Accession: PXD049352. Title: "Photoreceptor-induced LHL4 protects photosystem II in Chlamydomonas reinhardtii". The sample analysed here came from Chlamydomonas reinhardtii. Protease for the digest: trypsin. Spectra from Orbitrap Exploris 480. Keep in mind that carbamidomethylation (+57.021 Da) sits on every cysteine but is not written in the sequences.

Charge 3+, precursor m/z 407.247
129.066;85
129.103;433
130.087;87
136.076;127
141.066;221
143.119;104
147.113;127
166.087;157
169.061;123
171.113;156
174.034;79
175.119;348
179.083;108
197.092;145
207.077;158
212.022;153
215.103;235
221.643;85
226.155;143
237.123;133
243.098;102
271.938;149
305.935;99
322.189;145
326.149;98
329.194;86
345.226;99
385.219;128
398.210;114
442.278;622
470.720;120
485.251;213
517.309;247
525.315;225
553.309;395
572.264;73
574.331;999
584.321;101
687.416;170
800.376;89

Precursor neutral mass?
The neutral mass is 1218.719 Da, from (m/z − 1.00728) × 3.

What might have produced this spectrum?
DRLPAPKPLGR (confident, 99%)

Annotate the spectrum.
y1 (175.119), y4++ (221.643), y3 (345.226), b3 (385.219), y4 (442.278), a5 (525.315), b5 (553.309)

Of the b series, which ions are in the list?
b3 and b5.

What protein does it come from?
PH domain-containing protein (CHLRE_16g653700v5, A0A2K3CT15), residues 823 to 833.

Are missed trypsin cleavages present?
1 missed: after R2.

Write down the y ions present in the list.
y1, y3 and y4.